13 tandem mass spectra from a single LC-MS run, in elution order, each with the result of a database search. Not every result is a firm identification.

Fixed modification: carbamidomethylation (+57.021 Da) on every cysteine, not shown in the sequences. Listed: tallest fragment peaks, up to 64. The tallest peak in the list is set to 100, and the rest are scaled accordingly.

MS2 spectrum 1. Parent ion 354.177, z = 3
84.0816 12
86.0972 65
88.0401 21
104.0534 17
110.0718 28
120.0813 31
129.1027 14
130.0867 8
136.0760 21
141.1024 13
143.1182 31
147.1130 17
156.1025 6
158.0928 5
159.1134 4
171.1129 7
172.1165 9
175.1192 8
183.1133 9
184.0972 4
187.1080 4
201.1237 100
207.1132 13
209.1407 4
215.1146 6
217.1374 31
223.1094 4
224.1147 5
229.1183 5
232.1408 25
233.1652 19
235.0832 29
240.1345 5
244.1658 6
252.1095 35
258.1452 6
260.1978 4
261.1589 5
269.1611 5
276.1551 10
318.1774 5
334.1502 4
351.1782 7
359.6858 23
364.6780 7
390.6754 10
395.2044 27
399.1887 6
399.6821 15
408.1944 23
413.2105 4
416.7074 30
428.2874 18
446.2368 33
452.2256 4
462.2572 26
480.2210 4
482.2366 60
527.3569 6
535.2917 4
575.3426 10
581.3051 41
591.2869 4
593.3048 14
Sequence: N(deam)LNHVSYGR
Conf.: very strong, 98%
Peak annotations: imm L/I at 86.0972; a1 at 88.0401; imm H at 110.0718; imm Y at 136.0760; y1-NH3 at 158.0928; int. VS-CO at 159.1134; y1 at 175.1192; int. VS at 187.1080; a2 at 201.1237; y2-NH3 at 215.1146; int. NH-CO at 224.1147; b2 at 229.1183; y2 at 232.1408; int. NH at 252.1095; int. NHV at 351.1782; y6 2+ at 359.6858; y3 at 395.2044; y7-NH3 2+ at 408.1944; y7 2+ at 416.7074; a4 at 452.2256; b4 at 480.2210; y4 at 482.2366; y5 at 581.3051

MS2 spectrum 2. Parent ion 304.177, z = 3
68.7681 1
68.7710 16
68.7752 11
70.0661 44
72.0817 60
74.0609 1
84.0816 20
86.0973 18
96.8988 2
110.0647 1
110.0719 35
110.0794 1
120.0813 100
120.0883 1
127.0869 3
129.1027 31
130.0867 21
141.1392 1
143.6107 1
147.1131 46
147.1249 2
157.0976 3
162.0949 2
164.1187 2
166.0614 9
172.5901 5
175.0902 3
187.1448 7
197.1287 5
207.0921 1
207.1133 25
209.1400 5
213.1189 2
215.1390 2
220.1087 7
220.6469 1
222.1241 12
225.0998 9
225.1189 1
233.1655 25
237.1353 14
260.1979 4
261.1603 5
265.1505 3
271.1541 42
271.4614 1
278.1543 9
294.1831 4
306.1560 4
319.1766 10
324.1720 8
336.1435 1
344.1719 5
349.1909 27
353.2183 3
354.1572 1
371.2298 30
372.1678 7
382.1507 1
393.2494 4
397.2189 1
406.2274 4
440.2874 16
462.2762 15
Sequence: VHSFPT(-h2o)LK
Conf.: strong, 85%
Also possible: another sequence or form [very weak, 15%]
Peak annotations: imm P at 70.0661; imm V at 72.0817; y1 2+ at 74.0609; imm K-NH3 at 84.0816; imm L/I at 86.0973; b2-H2O 2+ at 110.0647; imm H at 110.0719; imm F at 120.0813; y1-H2O at 129.1027; y1-NH3 at 130.0867; y1 at 147.1131; int. T(-h2o)L at 197.1287; a2 at 209.1400; y4 2+ at 220.6469; int. HS at 225.0998; b2 at 237.1353; y2 at 260.1979; y7 3+ at 271.1541; y5 2+ at 294.1831; b3-H2O at 306.1560; int. HSF-H2O at 354.1572; int. HSF at 372.1678; y7-H2O 2+ at 397.2189; y7 2+ at 406.2274; y4 at 440.2874

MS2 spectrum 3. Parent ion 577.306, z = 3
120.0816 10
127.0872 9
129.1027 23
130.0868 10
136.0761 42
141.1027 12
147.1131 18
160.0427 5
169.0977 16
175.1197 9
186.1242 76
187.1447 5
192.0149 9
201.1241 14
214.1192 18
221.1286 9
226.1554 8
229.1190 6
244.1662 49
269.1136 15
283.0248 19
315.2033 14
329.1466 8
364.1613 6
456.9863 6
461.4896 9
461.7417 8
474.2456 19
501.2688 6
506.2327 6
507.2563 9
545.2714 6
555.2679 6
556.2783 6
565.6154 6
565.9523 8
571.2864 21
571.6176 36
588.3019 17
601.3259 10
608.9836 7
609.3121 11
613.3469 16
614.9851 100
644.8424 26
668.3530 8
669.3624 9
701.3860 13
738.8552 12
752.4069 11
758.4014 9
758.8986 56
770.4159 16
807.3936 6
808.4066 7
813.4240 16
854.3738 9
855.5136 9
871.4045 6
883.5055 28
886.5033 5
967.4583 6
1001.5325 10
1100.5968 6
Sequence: NVDLSTVDKDQSIAPK
Conf.: very strong, 99%
Peak annotations: y1-H2O at 129.1027; y1-NH3 at 130.0868; y1 at 147.1131; a2 at 186.1242; b2 at 214.1192; y2-H2O at 226.1554; y2 at 244.1662; y3 at 315.2033; b3 at 329.1466; y9 2+ at 501.2688; y11 2+ at 601.3259; y12 2+ at 644.8424; y13 2+ at 701.3860; y7 at 758.4014; y14 2+ at 758.8986; y8 at 886.5033; y9 at 1001.5325; y10 at 1100.5968

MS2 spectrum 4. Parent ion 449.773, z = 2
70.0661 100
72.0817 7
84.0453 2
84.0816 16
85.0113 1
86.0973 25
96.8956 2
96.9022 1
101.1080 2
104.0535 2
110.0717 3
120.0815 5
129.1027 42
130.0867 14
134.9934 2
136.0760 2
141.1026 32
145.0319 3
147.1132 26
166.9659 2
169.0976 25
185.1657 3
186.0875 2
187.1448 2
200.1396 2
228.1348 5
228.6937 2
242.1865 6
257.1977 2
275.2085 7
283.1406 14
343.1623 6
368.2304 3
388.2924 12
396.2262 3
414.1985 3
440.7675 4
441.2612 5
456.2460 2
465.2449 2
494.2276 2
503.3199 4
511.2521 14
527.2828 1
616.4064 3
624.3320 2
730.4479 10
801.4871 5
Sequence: PANLDLKK
Conf.: very strong, 99%
Peak annotations: imm P at 70.0661; imm K-NH3 at 84.0816; imm L/I at 86.0973; imm K at 101.1080; y1-H2O at 129.1027; y1-NH3 at 130.0867; a2 at 141.1026; y1 at 147.1132; b2 at 169.0976; int. AN at 186.0875; int. NL-CO at 200.1396; int. NL at 228.1348; int. LK at 242.1865; y2-H2O at 257.1977; y2 at 275.2085; b3 at 283.1406; int. NLD at 343.1623; a4 at 368.2304; y3 at 388.2924; b4 at 396.2262; int. ANLD at 414.1985; p-H2O 2+ at 440.7675; p-NH3 2+ at 441.2612; int. NLDL at 456.2460; b5-NH3 at 494.2276; y4 at 503.3199; b5 at 511.2521; y5 at 616.4064; b6 at 624.3320; y6 at 730.4479; y7 at 801.4871

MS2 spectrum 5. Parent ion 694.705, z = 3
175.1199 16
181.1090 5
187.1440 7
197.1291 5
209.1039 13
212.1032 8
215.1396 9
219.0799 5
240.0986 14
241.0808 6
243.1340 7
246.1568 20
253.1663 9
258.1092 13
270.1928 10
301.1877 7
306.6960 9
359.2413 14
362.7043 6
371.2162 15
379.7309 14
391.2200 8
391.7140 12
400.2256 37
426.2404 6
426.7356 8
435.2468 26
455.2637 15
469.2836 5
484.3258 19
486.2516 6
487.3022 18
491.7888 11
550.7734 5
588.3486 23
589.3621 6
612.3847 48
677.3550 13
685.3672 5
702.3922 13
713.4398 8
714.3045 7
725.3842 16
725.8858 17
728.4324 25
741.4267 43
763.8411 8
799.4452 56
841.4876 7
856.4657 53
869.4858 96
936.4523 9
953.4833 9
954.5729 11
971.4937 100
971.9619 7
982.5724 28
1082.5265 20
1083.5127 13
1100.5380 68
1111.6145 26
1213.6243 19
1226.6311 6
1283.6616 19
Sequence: IRTLQEQLEN(deam)GPNTQLAR
Conf.: very strong, 99%
Peak annotations: y1 at 175.1199; int. TL-CO at 187.1440; int. TL-H2O at 197.1291; int. PN at 212.1032; int. TL at 215.1396; int. QE-H2O at 240.0986; int. LE at 243.1340; y2 at 246.1568; b2-NH3 at 253.1663; int. QE at 258.1092; b2 at 270.1928; b5 2+ at 306.6960; y3 at 359.2413; b6-NH3 2+ at 362.7043; b6 2+ at 371.2162; y7-H2O 2+ at 391.2200; y7-NH3 2+ at 391.7140; y7 2+ at 400.2256; b7-H2O 2+ at 426.2404; b7-NH3 2+ at 426.7356; b7 2+ at 435.2468; b4 at 484.3258; y9 2+ at 486.2516; y4 at 487.3022; b8 2+ at 491.7888; y10 2+ at 550.7734; y5 at 588.3486; b5 at 612.3847; y6-NH3 at 685.3672; y6 at 702.3922; b6 at 741.4267; y7 at 799.4452; a7 at 841.4876; y8 at 856.4657; b7 at 869.4858; y9-H2O at 953.4833; a8 at 954.5729; y9 at 971.4937; b8 at 982.5724; y10-H2O at 1082.5265; y10-NH3 at 1083.5127; y10 at 1100.5380; b9 at 1111.6145; y11 at 1213.6243; b10 at 1226.6311; b11 at 1283.6616

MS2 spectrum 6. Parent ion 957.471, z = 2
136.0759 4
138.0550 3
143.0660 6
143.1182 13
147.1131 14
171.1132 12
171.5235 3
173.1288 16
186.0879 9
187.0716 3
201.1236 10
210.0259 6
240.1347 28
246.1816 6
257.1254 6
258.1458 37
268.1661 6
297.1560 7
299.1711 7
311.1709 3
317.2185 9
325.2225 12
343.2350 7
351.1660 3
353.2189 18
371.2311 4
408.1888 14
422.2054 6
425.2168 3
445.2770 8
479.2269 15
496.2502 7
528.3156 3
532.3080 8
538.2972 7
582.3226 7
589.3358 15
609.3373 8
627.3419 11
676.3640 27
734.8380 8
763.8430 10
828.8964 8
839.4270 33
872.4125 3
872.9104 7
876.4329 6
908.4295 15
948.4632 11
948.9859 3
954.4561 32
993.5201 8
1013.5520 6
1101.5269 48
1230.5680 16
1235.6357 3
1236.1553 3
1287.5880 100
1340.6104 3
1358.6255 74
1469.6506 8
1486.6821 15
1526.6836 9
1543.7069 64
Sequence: GLSIGQAGEFDYSGSQAVK
Conf.: very strong, 99%
Peak annotations: imm Y at 136.0759; a2 at 143.1182; y1 at 147.1131; b2 at 171.1132; int. LS-CO at 173.1288; int. GQ at 186.0879; int. GE at 187.0716; int. LS at 201.1236; b3-H2O at 240.1347; y2 at 246.1816; int. GQA at 257.1254; b3 at 258.1458; int. IGQ at 299.1711; y3 at 317.2185; a4 at 343.2350; b4-H2O at 353.2189; b4 at 371.2311; y4 at 445.2770; y5 at 532.3080; b6-H2O at 538.2972; y6 at 589.3358; b7-H2O at 609.3373; b7 at 627.3419; y7 at 676.3640; y14-H2O 2+ at 734.8380; y15-NH3 2+ at 763.8430; y16 2+ at 828.8964; y8 at 839.4270; y17 2+ at 872.4125; p-H2O 2+ at 948.4632; y9 at 954.4561; y10 at 1101.5269; y11 at 1230.5680; y12 at 1287.5880; y13-H2O at 1340.6104; y13 at 1358.6255; b15 at 1469.6506; y14 at 1486.6821; y15-NH3 at 1526.6836; y15 at 1543.7069

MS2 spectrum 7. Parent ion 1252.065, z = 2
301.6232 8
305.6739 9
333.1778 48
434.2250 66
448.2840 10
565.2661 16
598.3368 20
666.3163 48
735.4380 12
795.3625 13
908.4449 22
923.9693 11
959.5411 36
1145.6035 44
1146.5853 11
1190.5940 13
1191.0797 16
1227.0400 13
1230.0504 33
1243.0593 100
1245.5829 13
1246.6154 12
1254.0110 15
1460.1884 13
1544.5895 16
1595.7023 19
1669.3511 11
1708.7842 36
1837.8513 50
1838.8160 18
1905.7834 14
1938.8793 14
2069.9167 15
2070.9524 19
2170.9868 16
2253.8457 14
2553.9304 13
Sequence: not identified

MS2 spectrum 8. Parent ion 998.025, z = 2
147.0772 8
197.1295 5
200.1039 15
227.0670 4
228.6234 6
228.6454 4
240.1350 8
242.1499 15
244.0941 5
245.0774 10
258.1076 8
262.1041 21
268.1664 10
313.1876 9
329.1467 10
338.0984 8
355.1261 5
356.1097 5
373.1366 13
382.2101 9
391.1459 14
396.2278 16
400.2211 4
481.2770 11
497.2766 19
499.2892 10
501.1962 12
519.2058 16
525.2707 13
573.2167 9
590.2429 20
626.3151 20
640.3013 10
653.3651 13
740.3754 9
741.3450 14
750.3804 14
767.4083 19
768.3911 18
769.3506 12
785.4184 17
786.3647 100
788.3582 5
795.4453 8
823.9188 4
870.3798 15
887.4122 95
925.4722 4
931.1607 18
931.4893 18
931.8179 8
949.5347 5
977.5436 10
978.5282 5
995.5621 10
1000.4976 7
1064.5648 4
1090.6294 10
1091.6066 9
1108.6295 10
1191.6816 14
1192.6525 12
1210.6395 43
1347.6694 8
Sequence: IQASVATNPIITPVAQEN(deam)Q
Conf.: strong, 95%
Peak annotations: y1 at 147.0772; int. PV at 197.1295; int. QA at 200.1039; b2 at 242.1499; y2-H2O at 244.0941; y2-NH3 at 245.0774; int. QE at 258.1076; y2 at 262.1041; int. PVA at 268.1664; b3 at 313.1876; int. AQE at 329.1467; y3-H2O at 373.1366; b4-H2O at 382.2101; y3 at 391.1459; int. PVAQ at 396.2278; b4 at 400.2211; b5-H2O at 481.2770; b5 at 499.2892; y4-H2O at 501.1962; y4 at 519.2058; int. PVAQE at 525.2707; y5-NH3 at 573.2167; y5 at 590.2429; b7-H2O at 653.3651; b8-H2O at 767.4083; b8-NH3 at 768.3911; b8 at 785.4184; y7 at 786.3647; y8-NH3 at 870.3798; y8 at 887.4122; b10-H2O at 977.5436; b10-NH3 at 978.5282; b10 at 995.5621; y9 at 1000.4976; b11-H2O at 1090.6294; b11-NH3 at 1091.6066; b11 at 1108.6295; b12-H2O at 1191.6816; b12-NH3 at 1192.6525; y11 at 1210.6395

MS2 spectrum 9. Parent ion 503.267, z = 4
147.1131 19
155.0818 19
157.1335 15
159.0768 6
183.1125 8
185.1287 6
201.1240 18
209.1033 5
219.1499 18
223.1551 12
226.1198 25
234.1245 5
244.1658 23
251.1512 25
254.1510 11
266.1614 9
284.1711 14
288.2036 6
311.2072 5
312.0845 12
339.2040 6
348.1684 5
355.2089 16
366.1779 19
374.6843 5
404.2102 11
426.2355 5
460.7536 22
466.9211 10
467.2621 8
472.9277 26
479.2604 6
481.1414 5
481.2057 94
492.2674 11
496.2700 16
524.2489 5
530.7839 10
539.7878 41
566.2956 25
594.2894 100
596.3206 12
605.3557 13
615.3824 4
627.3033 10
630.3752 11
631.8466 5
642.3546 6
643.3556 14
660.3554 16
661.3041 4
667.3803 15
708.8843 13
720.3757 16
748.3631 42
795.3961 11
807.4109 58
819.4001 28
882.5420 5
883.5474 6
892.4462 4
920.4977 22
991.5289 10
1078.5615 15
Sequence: HLDDLPGALSALSDLHAHK
Conf.: very strong, 99%
Peak annotations: y1 at 147.1131; int. PG at 155.0818; int. AL-CO at 157.1335; int. SA at 159.0768; int. LS-H2O at 183.1125; int. AL at 185.1287; int. LS at 201.1240; int. HA at 209.1033; a2 at 223.1551; int. PGA at 226.1198; b2 at 251.1512; y2-H2O at 266.1614; y2 at 284.1711; int. LPGA at 339.2040; b3-H2O at 348.1684; y3 at 355.2089; b3 at 366.1779; b7 2+ at 374.6843; y7 2+ at 404.2102; int. PGALS at 426.2355; y8 2+ at 460.7536; y14 3+ at 472.9277; b4 at 481.2057; y4 at 492.2674; y9 2+ at 496.2700; y10-H2O 2+ at 530.7839; y10 2+ at 539.7878; a5 at 566.2956; b5 at 594.2894; y11 2+ at 596.3206; y5 at 605.3557; y12 2+ at 631.8466; y13 2+ at 660.3554; y14 2+ at 708.8843; y6 at 720.3757; b7 at 748.3631; y7 at 807.4109; b8 at 819.4001; y8 at 920.4977; y9 at 991.5289; y10 at 1078.5615

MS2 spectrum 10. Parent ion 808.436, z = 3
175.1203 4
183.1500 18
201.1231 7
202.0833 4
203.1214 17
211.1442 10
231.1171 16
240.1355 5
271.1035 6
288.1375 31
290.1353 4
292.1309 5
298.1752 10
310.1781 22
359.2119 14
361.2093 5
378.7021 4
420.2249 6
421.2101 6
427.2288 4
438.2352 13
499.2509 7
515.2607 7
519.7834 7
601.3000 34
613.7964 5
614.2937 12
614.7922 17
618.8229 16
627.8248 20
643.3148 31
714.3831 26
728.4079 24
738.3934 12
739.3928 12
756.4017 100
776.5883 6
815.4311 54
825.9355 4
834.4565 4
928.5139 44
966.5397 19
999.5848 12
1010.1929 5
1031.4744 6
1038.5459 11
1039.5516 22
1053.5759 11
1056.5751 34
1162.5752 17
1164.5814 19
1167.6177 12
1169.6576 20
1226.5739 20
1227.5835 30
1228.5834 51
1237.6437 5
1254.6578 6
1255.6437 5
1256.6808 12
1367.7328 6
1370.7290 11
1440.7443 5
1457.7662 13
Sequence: ERSAAQLPLSNSLQLTLYQYK
Conf.: very strong, 99%
Peak annotations: int. LP-CO at 183.1500; int. LS at 201.1231; int. SN at 202.0833; int. LP at 211.1442; int. YQ at 292.1309; int. PLS at 298.1752; y2 at 310.1781; b7 2+ at 378.7021; y3-H2O at 420.2249; y3-NH3 at 421.2101; b8 2+ at 427.2288; y3 at 438.2352; int. PLSNS at 499.2509; b5 at 515.2607; y8-H2O 2+ at 519.7834; y4 at 601.3000; b12-H2O 2+ at 618.8229; b12 2+ at 627.8248; b6 at 643.3148; y5 at 714.3831; a7 at 728.4079; b7-H2O at 738.3934; b14-H2O 2+ at 739.3928; b7 at 756.4017; y6 at 815.4311; y14-NH3 2+ at 825.9355; y14 2+ at 834.4565; y7 at 928.5139; b9 at 966.5397; y8-NH3 at 1039.5516; b10 at 1053.5759; y8 at 1056.5751; b11 at 1167.6177; y9 at 1169.6576; b12 at 1254.6578; y10 at 1256.6808; b13 at 1367.7328; y11 at 1370.7290; y12-NH3 at 1440.7443; y12 at 1457.7662

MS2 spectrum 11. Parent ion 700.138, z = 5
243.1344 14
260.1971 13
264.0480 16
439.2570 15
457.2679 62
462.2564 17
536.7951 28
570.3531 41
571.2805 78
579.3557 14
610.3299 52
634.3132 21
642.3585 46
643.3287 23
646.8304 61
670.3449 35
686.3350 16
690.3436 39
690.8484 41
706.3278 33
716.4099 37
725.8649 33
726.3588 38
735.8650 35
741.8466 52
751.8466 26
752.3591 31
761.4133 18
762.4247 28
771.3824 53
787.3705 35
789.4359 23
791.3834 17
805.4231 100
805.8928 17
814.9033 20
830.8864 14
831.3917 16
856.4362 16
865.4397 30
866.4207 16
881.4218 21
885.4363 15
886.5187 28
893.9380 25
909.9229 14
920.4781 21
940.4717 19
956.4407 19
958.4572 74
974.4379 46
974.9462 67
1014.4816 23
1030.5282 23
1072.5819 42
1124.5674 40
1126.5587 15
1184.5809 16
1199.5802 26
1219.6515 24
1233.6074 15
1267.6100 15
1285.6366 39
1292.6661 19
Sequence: no reliable match

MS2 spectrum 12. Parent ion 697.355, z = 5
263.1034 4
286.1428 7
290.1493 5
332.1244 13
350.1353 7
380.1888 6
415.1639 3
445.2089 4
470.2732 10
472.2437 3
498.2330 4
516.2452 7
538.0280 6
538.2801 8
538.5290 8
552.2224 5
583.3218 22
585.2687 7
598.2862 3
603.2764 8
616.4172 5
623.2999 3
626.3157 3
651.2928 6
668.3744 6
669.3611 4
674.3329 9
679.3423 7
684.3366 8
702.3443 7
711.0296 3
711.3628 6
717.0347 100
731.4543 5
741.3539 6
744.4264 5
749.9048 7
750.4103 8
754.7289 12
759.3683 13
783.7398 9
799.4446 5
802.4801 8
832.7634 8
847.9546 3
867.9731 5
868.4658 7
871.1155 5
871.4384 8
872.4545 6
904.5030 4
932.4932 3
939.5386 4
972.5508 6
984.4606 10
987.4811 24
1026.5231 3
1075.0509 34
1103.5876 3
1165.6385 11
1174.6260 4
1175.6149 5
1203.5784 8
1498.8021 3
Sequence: PYGPTSVGLDFSLPGMEHVYGIPEHADSLRLK
Conf.: very strong, 99%
Peak annotations: int. DF at 263.1034; int. PTS at 286.1428; a3 at 290.1493; int. DFS-H2O at 332.1244; int. DFS at 350.1353; int. PGME at 415.1639; y8 2+ at 470.2732; b5-H2O at 498.2330; b5 at 516.2452; int. PGMEH at 552.2224; y10 2+ at 583.3218; b6-H2O at 585.2687; b6 at 603.2764; y5 at 616.4172; int. PGMEHV at 651.2928; y12 2+ at 668.3744; b7-H2O at 684.3366; b7 at 702.3443; y19 3+ at 717.0347; b8-H2O at 741.3539; y13 2+ at 749.9048; y13 2+ M+1 at 750.4103; y20 3+ at 754.7289; b8 at 759.3683; y21 3+ at 783.7398; y14 2+ at 799.4446; y7 at 802.4801; y22 3+ at 832.7634; y15 2+ at 867.9731; y23 3+ at 871.1155; p 4+ at 871.4384; b9 at 872.4545; y16 2+ at 932.4932; y8 at 939.5386; b10 at 987.4811; y18 2+ at 1026.5231; y19 2+ at 1075.0509; y10 at 1165.6385; b12-H2O at 1203.5784; y13 at 1498.8021

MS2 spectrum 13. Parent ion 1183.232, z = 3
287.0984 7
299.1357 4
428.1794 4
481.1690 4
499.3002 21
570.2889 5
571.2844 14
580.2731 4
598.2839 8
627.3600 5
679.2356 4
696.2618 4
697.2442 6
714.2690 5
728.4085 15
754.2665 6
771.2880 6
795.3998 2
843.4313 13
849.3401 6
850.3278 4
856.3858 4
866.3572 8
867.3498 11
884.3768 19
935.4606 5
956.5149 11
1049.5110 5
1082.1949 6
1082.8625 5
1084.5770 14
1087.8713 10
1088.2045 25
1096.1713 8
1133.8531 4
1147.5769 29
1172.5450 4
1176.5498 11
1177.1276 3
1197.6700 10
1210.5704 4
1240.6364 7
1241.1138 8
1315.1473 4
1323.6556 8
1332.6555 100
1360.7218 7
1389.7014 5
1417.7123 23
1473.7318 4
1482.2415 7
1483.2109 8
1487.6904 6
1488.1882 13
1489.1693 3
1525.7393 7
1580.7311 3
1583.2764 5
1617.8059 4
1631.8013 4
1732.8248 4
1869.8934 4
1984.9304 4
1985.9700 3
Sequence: N(deam)GNPNSEGLPSWPVLDHDEQYLQLDTQPAVGR
Conf.: weak, 50%
Also possible: NGN(deam)PNSEGLPSWPVLDHDEQYLQLDTQPAVGR [weak, 40%]; NGNPN(deam)SEGLPSWPVLDHDEQYLQLDTQPAVGR [very weak, 5%]
Localization is not certain.
Peak annotations (best match): b3 at 287.0984; int. PNS at 299.1357; int. PNSE at 428.1794; b5-NH3 at 481.1690; y5 at 499.3002; int. PNSEGL at 598.2839; y6 at 627.3600; b7-H2O at 696.2618; b7-NH3 at 697.2442; b7 at 714.2690; y7 at 728.4085; b8-NH3 at 754.2665; b8 at 771.2880; y8 at 843.4313; b9-H2O at 866.3572; b9-NH3 at 867.3498; b9 at 884.3768; y16 2+ at 935.4606; y9 at 956.5149; y18 2+ at 1049.5110; y10 at 1084.5770; y29 3+ at 1087.8713; y29 3+ M+1 at 1088.2045; y20 2+ at 1147.5769; y11 at 1197.6700; y23-H2O 2+ at 1323.6556; y23 2+ at 1332.6555; y12 at 1360.7218; y25 2+ at 1417.7123; y26-NH3 2+ at 1473.7318; y26 2+ at 1482.2415; y27 2+ at 1525.7393; y14 at 1617.8059; y15 at 1732.8248; y16 at 1869.8934; y17 at 1984.9304

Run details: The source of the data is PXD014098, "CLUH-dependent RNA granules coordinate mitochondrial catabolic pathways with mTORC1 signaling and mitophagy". Taxonomy: Mus musculus. Sample conditions: material: primary hepatocytes; genotype: liver-specific Cluh knockout. Protein digestion was performed with trypsin. Peptides were fragmented with HCD and the spectra were recorded on Q Exactive.